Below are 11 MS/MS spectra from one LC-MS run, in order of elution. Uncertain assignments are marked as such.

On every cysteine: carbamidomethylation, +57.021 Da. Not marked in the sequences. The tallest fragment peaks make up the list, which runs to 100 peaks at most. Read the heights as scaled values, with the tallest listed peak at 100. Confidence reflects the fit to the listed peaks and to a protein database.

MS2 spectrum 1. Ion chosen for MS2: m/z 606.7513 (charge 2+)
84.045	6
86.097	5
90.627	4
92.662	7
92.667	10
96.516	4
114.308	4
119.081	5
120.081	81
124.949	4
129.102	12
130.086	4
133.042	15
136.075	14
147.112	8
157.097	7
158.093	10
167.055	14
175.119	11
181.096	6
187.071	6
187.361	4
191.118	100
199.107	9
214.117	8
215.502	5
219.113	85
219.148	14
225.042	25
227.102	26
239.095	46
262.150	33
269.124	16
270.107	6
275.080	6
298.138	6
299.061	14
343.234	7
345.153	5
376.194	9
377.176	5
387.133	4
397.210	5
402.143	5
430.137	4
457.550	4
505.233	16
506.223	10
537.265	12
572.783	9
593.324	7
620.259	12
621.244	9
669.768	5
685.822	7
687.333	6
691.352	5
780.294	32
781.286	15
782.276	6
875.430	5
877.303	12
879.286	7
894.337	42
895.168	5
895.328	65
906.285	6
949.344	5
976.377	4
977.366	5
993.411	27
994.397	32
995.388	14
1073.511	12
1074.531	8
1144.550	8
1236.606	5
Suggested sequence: AFVNCDEN(+0.98)SR 45%; or AFVN(+0.98)CDENSR 45%
Precursor neutral mass: 1211.488 Da
Interpreted peaks (first sequence): 84.045 -> imm E-H2O, 120.081 -> imm F, 133.042 -> imm C(cam), 158.093 -> y1-NH3, 175.119 -> y1, 191.118 -> a2, 214.117 -> int VN, 219.113 -> b2, 262.150 -> y2, 275.080 -> int NC, 377.176 -> y3, 506.223 -> y4, 621.244 -> y5, 781.286 -> y6, 877.303 -> y7-H2O, 895.328 -> y7, 976.377 -> y8-H2O, 977.366 -> y8-NH3, 994.397 -> y8

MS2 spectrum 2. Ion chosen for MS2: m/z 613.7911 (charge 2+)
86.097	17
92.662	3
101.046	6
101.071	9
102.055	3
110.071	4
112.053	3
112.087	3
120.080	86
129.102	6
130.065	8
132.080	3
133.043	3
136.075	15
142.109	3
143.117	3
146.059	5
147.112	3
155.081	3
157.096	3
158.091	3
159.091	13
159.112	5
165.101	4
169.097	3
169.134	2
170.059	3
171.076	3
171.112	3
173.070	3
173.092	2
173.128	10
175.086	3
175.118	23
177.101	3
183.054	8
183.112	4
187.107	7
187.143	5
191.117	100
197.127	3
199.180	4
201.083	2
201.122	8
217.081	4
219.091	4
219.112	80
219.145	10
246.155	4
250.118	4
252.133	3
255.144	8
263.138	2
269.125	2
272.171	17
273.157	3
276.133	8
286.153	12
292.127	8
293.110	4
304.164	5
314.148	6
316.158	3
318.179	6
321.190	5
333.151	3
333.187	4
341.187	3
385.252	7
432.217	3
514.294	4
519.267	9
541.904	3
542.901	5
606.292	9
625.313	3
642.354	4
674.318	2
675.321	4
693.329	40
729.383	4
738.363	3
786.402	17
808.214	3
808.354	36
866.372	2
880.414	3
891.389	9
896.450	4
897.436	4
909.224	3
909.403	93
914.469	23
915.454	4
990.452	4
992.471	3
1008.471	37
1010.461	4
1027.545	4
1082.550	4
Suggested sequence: AFVTDSSWSAR 99%
Calculated monoisotopic mass: 1225.5728 Da; Precursor mass error: -4.2 ppm; Explained intensity: 60%; Precursor neutral mass: 1225.568 Da; Order taken from the database: A1-F2
Interpreted peaks: 112.087 -> imm R-NH3, 120.080 -> imm F, 158.091 -> y1-NH3, 159.091 -> imm W, 173.128 -> int VT-CO, 175.118 -> y1, 183.112 -> int VT-H2O, 191.117 -> a2, 201.122 -> int VT, 217.081 -> int TD, 219.112 -> b2, 246.155 -> y2, 316.158 -> y3-NH3, 318.179 -> b3, 333.187 -> y3, 519.267 -> y4, 606.292 -> y5, 675.321 -> y6-H2O, 693.329 -> y6, 808.354 -> y7, 891.389 -> y8-H2O, 909.403 -> y8, 990.452 -> y9-H2O, 1008.471 -> y9

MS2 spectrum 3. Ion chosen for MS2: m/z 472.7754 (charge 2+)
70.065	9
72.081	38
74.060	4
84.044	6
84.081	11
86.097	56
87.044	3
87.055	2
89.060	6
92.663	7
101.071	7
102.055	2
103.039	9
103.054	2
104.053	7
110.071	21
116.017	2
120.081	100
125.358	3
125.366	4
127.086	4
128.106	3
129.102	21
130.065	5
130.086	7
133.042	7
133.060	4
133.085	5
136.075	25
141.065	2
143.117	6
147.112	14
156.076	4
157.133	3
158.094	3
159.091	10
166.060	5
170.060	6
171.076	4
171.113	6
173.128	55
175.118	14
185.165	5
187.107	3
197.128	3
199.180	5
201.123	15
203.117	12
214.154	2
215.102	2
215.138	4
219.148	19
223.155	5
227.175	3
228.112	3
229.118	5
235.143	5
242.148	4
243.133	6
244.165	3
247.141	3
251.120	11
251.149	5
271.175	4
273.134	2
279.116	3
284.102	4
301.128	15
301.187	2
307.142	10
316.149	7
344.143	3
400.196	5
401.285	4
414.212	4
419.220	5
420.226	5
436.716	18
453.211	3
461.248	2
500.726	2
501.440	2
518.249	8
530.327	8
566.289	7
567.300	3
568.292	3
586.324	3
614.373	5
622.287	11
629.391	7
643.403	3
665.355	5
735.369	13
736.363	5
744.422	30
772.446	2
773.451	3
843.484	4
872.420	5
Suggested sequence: TVDVEILR 90%
Calculated monoisotopic mass: 943.5338 Da; Precursor mass error: +2.5 ppm; Explained intensity: 30%; Precursor neutral mass: 943.536 Da; Order taken from the database: none
Interpreted peaks: 72.081 -> imm V, 74.060 -> a1, 84.044 -> imm E-H2O, 86.097 -> imm L/I, 102.055 -> imm E, 158.094 -> y1-NH3, 173.128 -> a2, 175.118 -> y1, 201.123 -> b2, 271.175 -> y2-NH3, 316.149 -> b3, 344.143 -> int DVE, 401.285 -> y3, 530.327 -> y4, 629.391 -> y5, 744.422 -> y6, 843.484 -> y7

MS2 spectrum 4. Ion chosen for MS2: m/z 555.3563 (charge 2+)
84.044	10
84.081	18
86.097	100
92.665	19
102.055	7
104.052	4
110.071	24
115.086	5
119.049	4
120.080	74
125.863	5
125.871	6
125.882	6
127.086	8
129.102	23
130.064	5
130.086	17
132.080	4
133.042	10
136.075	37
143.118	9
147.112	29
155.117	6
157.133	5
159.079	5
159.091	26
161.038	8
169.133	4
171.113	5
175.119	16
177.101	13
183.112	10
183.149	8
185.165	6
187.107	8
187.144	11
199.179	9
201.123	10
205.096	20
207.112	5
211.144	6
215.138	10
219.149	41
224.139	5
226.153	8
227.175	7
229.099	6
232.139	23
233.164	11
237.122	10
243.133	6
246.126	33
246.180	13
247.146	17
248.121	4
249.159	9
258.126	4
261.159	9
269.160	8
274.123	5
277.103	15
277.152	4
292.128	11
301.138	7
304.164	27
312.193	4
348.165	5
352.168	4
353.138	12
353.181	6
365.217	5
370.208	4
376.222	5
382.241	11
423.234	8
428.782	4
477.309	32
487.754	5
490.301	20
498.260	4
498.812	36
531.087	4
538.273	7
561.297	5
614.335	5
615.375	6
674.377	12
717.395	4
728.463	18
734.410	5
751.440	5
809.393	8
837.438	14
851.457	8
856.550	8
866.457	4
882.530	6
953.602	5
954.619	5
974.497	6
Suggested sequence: (+43.01)-IPKIQQLVK 75%; or IPK(+43.01)IQQLVK 5%
Precursor neutral mass: 1108.698 Da
Interpreted peaks (first sequence): 84.044 -> imm Q-NH3, 84.081 -> imm K-NH3, 86.097 -> imm L/I, 129.102 -> a1, 130.086 -> y1-NH3, 147.112 -> y1, 226.153 -> a2, 246.180 -> y2, 312.193 -> b5++, 365.217 -> b3-NH3, 370.208 -> int IQQ, 376.222 -> b6++, 382.241 -> b3, 428.782 -> y7++, 477.309 -> y8++, 615.375 -> y5, 728.463 -> y6, 734.410 -> b6-NH3, 751.440 -> b6, 856.550 -> y7, 953.602 -> y8

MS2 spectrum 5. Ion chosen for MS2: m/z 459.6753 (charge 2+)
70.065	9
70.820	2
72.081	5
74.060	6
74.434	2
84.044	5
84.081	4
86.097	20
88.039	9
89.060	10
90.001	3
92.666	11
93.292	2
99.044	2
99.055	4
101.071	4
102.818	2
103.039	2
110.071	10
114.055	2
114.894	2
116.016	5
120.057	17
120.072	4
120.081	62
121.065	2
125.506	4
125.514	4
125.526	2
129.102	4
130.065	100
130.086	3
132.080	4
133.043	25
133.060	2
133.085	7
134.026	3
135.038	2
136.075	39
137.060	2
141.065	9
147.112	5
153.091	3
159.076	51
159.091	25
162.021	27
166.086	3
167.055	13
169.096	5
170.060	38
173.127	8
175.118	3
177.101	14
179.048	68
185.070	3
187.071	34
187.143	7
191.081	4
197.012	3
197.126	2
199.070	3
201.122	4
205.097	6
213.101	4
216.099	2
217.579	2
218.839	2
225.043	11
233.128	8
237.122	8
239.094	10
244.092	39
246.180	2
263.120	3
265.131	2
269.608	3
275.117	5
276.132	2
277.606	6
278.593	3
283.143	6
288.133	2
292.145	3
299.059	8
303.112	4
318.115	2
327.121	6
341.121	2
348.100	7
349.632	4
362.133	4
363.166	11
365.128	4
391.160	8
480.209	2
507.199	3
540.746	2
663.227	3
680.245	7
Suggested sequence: DAGFYWC 95%
Calculated monoisotopic mass: 917.3378 Da; Precursor mass error: -1.9 ppm; Explained intensity: 40%; Precursor neutral mass: 917.336 Da; Order taken from the database: D1-A2
Interpreted peaks: 88.039 -> a1, 120.081 -> imm F, 133.043 -> imm C(cam), 136.075 -> imm Y, 159.076 -> a2, 159.091 -> imm W, 179.048 -> y1, 187.071 -> b2, 216.099 -> a3, 244.092 -> b3, 276.132 -> int AGF, 363.166 -> a4, 365.128 -> y2, 391.160 -> b4

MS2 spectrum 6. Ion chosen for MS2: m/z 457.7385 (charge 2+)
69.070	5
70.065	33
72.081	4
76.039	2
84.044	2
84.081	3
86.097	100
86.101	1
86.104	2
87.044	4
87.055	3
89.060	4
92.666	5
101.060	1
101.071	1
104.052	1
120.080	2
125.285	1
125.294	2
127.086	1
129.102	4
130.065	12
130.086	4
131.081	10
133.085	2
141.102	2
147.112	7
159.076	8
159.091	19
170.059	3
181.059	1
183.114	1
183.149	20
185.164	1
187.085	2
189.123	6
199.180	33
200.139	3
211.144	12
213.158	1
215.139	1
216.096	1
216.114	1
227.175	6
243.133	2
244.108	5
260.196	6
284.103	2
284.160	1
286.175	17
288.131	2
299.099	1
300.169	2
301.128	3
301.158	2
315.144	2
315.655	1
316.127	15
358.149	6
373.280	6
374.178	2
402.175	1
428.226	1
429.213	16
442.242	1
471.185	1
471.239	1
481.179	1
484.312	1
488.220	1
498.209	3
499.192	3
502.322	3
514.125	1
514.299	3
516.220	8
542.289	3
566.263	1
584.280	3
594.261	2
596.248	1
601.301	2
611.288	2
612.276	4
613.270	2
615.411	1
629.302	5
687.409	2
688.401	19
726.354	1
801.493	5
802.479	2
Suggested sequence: SAGWNIPIG 90%
Calculated monoisotopic mass: 913.4658 Da; Precursor mass error: -3.6 ppm; Explained intensity: 54%; Precursor neutral mass: 913.462 Da; Order taken from the database: S1-A2
Interpreted peaks: 70.065 -> imm P, 76.039 -> y1, 86.097 -> imm L/I, 87.055 -> imm N, 131.081 -> a2, 159.076 -> b2, 159.091 -> imm W, 183.149 -> int IP-CO, 189.123 -> y2, 211.144 -> int IP, 216.096 -> b3, 216.114 -> int GW-CO, 244.108 -> int GW, 286.175 -> y3, 301.128 -> int WN, 315.144 -> int AGW, 358.149 -> int GWN, 374.178 -> a4, 402.175 -> b4, 488.220 -> a5, 498.209 -> b5-H2O, 499.192 -> b5-NH3, 516.220 -> b5, 611.288 -> b6-H2O, 612.276 -> b6-NH3, 629.302 -> b6, 726.354 -> b7

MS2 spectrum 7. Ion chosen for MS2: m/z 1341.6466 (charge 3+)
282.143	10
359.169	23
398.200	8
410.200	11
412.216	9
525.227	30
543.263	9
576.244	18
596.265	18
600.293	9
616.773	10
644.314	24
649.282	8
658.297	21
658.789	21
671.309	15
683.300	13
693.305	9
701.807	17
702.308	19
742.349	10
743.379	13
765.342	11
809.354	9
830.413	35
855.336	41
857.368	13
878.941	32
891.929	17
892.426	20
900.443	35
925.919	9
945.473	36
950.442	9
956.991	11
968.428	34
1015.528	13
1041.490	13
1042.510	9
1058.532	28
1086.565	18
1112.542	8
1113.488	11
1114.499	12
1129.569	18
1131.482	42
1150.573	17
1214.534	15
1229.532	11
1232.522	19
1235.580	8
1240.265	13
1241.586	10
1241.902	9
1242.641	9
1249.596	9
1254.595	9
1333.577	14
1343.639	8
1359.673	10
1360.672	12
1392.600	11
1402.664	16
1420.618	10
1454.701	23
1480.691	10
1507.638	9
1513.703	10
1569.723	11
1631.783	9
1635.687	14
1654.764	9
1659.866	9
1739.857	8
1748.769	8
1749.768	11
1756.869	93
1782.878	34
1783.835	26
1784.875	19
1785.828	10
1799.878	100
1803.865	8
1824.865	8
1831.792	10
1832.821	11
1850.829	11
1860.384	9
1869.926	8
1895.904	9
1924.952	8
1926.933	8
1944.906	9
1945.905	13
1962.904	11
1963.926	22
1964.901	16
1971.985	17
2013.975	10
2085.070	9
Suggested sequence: NFPPSQDASGDLYTTSSQLTLPATQCLAGK(+43.01)SVTCHVK 40%
Precursor neutral mass: 4021.918 Da
Interpreted peaks: 282.143 -> int PPS, 359.169 -> b3, 398.200 -> int PATQ, 410.200 -> int PPSQ, 525.227 -> int PPSQD, 596.265 -> int PPSQDA, 644.314 -> y5, 671.309 -> b6, 743.379 -> y6, 830.413 -> y7, 857.368 -> b8, 891.929 -> y16-NH3++, 892.426 -> y16-NH3++ 13C, 900.443 -> y16++, 956.991 -> y17++, 1058.532 -> y9, 1112.542 -> y10-NH3, 1129.569 -> y10, 1229.532 -> b12, 1242.641 -> y11, 1254.595 -> y35+++, 1392.600 -> b13, 1513.703 -> y13-NH3, 1631.783 -> y14, 1799.878 -> y16, 1945.905 -> y36-H2O++

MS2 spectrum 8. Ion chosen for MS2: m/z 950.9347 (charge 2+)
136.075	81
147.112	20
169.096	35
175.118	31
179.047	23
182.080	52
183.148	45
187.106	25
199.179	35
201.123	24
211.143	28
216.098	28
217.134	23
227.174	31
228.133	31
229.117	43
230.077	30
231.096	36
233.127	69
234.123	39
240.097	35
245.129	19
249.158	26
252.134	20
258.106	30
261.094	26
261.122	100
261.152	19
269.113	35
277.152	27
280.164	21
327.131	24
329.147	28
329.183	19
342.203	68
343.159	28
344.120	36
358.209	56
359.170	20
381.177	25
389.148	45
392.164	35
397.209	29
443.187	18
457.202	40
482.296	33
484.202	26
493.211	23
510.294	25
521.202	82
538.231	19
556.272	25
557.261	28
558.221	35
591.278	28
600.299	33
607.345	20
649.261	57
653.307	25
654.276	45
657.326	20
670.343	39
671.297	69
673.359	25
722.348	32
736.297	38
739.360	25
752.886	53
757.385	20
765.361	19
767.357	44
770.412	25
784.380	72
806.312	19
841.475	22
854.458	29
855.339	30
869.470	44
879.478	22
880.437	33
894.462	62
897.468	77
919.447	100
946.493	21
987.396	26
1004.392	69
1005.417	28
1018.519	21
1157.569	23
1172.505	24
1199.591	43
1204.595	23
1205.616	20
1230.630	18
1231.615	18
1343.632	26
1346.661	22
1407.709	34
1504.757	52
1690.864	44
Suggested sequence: ILDVNDNIPYMEQSSY 99%
Calculated monoisotopic mass: 1899.8560 Da; Precursor mass error: -0.6 ppm; Explained intensity: 33%; Precursor neutral mass: 1899.855 Da; Order taken from the database: V4-D6, P9-Y10, M11-E12, Q13-S14
Interpreted peaks: 136.075 -> imm Y, 182.080 -> y1, 199.179 -> a2, 227.174 -> b2, 269.113 -> y2, 329.147 -> int DVN, 342.203 -> b3, 343.159 -> int DNI, 344.120 -> int NDN, 389.148 -> int MEQ, 392.164 -> int PYM, 443.187 -> int VNDN, 457.202 -> int NDNI, 484.202 -> y4, 521.202 -> int PYME, 649.261 -> int PYMEQ, 653.307 -> b6-NH3, 670.343 -> b6, 736.297 -> int PYMEQS, 767.357 -> b7-NH3, 784.380 -> b7, 869.470 -> a8, 880.437 -> b8-NH3, 897.468 -> b8, 1004.392 -> y8, 1157.569 -> b10

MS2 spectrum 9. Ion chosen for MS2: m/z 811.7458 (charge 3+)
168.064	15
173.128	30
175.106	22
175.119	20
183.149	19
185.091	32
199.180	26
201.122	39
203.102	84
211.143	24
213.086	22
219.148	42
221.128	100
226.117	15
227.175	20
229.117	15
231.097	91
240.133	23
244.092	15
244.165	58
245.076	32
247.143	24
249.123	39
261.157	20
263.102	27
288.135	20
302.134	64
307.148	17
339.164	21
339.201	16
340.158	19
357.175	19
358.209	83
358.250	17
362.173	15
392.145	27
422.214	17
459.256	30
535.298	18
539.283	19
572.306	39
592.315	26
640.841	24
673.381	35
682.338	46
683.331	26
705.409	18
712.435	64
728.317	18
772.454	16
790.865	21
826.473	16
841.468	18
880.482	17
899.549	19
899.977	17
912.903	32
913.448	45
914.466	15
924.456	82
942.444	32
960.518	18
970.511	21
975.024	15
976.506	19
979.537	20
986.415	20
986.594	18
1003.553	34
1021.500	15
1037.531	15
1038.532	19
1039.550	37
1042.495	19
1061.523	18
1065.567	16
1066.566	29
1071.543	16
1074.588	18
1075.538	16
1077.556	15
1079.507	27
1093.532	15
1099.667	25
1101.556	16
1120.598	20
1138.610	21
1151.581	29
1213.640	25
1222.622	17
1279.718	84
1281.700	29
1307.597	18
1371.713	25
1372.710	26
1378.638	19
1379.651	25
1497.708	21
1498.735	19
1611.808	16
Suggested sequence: TEAVGQVHIFFQDGMVTLTPNK as its M+1 isotope 45%; or TEAVGQVHIFFQ(+0.98)DGMVTLTPNK 45%
Precursor neutral mass: 2432.216 Da (M+1 peak)
Interpreted peaks (first sequence): 203.102 -> a2, 213.086 -> b2-H2O, 221.128 -> y4-H2O++, 231.097 -> b2, 261.157 -> y2, 288.135 -> int GMV, 302.134 -> b3, 357.175 -> int EAVG, 358.209 -> y3, 422.214 -> int GQVH, 459.256 -> y4, 673.381 -> y6, 772.454 -> y7, 960.518 -> y9, 1075.538 -> y10, 1101.556 -> y20++

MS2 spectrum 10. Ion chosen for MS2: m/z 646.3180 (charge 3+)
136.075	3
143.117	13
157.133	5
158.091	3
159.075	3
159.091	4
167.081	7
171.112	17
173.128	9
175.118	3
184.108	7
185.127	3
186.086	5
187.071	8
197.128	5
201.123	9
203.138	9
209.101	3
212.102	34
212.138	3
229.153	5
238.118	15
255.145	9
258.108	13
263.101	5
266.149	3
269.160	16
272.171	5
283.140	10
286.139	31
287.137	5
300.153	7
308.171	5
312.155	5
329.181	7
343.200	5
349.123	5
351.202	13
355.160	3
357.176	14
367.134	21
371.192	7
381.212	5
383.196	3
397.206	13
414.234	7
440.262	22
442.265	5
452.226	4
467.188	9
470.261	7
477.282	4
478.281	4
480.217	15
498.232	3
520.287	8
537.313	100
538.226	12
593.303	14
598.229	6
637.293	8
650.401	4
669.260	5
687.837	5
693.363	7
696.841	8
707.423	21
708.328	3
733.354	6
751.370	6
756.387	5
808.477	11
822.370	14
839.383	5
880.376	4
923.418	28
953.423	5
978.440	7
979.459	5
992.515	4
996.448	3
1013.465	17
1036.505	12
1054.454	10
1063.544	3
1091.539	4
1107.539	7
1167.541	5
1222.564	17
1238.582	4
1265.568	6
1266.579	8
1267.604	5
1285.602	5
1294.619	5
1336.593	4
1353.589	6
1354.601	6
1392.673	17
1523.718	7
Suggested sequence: VADALTNAVAHVDDMPNAL 99%
Calculated monoisotopic mass: 1935.9360 Da; Precursor mass error: -2.0 ppm; Explained intensity: 20%; Precursor neutral mass: 1935.932 Da; Order taken from the database: V1-A2, T6-A8, V9-H11, V12-D14, P16-N17, A18-L19
Interpreted peaks: 143.117 -> a2, 171.112 -> b2, 185.127 -> y2-H2O, 203.138 -> y2, 286.139 -> b3, 300.153 -> y3-NH3, 329.181 -> a4, 357.176 -> b4, 397.206 -> y4-NH3, 414.234 -> y4, 442.265 -> a5, 470.261 -> b5, 687.837 -> b14-H2O++, 696.841 -> b14++, 756.387 -> b8, 1063.544 -> b11, 1392.673 -> b14, 1523.718 -> b15

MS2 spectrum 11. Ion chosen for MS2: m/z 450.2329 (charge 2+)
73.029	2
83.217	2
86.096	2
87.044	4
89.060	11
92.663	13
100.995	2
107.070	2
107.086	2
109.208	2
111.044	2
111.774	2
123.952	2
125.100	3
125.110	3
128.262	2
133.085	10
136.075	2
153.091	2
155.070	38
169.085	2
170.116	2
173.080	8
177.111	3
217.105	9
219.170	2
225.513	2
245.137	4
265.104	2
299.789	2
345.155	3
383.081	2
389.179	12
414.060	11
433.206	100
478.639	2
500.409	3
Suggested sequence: not identified
Precursor neutral mass: 898.451 Da

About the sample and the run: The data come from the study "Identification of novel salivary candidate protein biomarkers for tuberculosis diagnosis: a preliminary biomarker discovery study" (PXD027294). Taxon: Homo sapiens. Salivary proteins methanol/chloroform precipitated, FASP trypsin digestion, C18 desalting; nanoLC C18 (60 min 6-40% acetonitrile gradient) on Q Exactive Orbitrap, top-10 data-dependent acquisition, positive mode. Experimental condition: material: saliva. Digested with trypsin. MS/MS on Q Exactive, fragmentation by HCD.